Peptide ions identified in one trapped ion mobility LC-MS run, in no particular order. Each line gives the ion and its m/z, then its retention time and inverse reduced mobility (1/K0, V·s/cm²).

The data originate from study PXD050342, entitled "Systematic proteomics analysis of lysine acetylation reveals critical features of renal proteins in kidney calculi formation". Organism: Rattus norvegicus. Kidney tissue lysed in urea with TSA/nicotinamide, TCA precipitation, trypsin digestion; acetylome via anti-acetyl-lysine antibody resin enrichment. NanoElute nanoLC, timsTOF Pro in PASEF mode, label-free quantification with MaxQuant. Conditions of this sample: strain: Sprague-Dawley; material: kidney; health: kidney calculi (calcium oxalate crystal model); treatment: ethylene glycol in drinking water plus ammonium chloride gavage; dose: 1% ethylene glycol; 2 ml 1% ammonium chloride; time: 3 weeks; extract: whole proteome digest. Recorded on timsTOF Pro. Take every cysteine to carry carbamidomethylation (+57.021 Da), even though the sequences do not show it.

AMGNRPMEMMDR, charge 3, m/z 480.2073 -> 1/K0 0.772, RT 23.2 min
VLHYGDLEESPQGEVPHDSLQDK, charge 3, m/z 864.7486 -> 1/K0 0.992, RT 37.8 min
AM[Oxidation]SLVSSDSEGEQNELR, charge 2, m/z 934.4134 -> 1/K0 1.145, RT 26.3 min
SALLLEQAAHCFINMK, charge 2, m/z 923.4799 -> 1/K0 1.254, RT 77.3 min
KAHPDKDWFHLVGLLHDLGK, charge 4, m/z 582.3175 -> 1/K0 0.891, RT 68.8 min
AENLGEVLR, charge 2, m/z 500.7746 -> 1/K0 0.855, RT 35.0 min
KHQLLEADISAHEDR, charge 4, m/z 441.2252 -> 1/K0 0.816, RT 16.8 min
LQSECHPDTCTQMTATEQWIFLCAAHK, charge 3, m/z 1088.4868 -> 1/K0 1.214, RT 66.9 min
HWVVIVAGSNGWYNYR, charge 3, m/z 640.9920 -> 1/K0 0.985, RT 64.7 min
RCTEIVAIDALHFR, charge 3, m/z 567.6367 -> 1/K0 0.903, RT 54.2 min
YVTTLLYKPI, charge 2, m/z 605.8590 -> 1/K0 0.956, RT 63.3 min
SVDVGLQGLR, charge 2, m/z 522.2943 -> 1/K0 0.867, RT 40.9 min
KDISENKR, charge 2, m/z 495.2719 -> 1/K0 0.846, RT 4.1 min
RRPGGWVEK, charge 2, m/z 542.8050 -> 1/K0 0.889, RT 7.8 min
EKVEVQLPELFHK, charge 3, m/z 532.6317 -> 1/K0 0.838, RT 55.2 min
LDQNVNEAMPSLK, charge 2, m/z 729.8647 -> 1/K0 1.028, RT 39.1 min
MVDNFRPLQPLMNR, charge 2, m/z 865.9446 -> 1/K0 1.135, RT 56.5 min
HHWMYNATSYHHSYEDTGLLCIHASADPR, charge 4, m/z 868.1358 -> 1/K0 1.083, RT 41.3 min
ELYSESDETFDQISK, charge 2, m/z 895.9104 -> 1/K0 1.115, RT 44.5 min
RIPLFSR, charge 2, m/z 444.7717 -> 1/K0 0.833, RT 32.6 min
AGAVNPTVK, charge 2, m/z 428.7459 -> 1/K0 0.795, RT 9.4 min
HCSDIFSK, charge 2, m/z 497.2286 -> 1/K0 0.880, RT 12.8 min
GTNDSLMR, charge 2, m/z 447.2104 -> 1/K0 0.814, RT 12.3 min
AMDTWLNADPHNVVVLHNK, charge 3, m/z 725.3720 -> 1/K0 0.995, RT 53.5 min
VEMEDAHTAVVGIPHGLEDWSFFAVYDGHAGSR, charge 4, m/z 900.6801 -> 1/K0 1.150, RT 78.6 min
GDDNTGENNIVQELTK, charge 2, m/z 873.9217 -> 1/K0 1.106, RT 52.3 min
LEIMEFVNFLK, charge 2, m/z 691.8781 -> 1/K0 0.990, RT 83.1 min
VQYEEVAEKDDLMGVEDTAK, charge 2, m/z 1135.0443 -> 1/K0 1.268, RT 44.2 min
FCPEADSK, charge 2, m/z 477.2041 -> 1/K0 0.852, RT 9.8 min
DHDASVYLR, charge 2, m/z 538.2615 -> 1/K0 0.920, RT 18.4 min
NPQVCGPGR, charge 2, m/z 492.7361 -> 1/K0 0.818, RT 8.6 min
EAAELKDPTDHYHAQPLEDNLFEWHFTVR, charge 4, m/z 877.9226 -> 1/K0 1.078, RT 69.3 min
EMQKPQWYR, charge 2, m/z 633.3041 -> 1/K0 0.955, RT 21.8 min
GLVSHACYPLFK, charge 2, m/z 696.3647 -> 1/K0 1.051, RT 44.8 min
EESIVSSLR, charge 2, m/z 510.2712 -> 1/K0 0.876, RT 32.8 min
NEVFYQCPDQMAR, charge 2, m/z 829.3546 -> 1/K0 1.056, RT 38.0 min
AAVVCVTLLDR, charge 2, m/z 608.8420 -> 1/K0 0.939, RT 56.0 min
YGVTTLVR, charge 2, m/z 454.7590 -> 1/K0 0.828, RT 33.7 min
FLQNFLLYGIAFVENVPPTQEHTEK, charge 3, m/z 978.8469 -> 1/K0 1.086, RT 83.7 min
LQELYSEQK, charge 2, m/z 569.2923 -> 1/K0 0.920, RT 19.1 min
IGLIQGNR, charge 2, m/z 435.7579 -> 1/K0 0.817, RT 24.1 min
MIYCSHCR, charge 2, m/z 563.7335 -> 1/K0 0.937, RT 8.6 min
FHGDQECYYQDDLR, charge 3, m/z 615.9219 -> 1/K0 0.854, RT 26.0 min
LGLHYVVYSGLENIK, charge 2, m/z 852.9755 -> 1/K0 1.135, RT 61.1 min
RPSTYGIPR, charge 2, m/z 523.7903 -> 1/K0 0.900, RT 14.7 min
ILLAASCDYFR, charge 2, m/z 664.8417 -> 1/K0 1.017, RT 60.0 min
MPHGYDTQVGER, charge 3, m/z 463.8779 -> 1/K0 0.787, RT 13.7 min
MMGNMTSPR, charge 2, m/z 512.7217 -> 1/K0 0.895, RT 16.5 min